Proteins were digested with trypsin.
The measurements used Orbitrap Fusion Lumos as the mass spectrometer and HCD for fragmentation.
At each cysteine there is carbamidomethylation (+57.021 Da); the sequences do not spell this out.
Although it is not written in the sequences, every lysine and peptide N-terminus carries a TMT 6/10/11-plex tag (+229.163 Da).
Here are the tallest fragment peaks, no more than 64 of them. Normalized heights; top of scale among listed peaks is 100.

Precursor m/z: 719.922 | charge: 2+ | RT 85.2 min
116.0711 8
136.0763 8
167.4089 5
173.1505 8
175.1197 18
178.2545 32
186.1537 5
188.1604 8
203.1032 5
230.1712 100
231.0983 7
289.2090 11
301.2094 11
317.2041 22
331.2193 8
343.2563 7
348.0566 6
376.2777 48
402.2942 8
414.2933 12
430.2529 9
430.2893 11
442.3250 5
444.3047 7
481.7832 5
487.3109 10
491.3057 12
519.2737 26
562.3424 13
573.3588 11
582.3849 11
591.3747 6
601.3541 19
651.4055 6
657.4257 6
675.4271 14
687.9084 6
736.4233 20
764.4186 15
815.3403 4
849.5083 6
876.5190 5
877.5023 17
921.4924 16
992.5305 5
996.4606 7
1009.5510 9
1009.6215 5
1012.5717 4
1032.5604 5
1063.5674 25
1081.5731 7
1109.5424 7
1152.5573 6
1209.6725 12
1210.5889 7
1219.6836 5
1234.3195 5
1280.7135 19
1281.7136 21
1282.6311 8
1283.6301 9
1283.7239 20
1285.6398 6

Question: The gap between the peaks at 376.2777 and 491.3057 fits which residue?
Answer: A residue mass of 115.0269, that of aspartate (D), matches the observed gap of 115.0280.

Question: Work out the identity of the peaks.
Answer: imm(Y) 136.0763 | intact tag 230.1712 | a1+ 289.2090 | b1+ 317.2041 | y1+ 376.2777 | a2+ 402.2942 | b2+ 430.2893 | b3+ 487.3109 | y2+ 491.3057 | y3+ 562.3424 | a4+ 573.3588 | b4+ 601.3541 | y4+ 675.4271 | a5+ 736.4233 | b5+ 764.4186 | a6+ 849.5083 | b6+ 877.5023 | y7-NH3+ 992.5305 | y7+ 1009.5510 | b8+ 1063.5674

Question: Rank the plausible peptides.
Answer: SLGNYLADK
ID confidence: 99%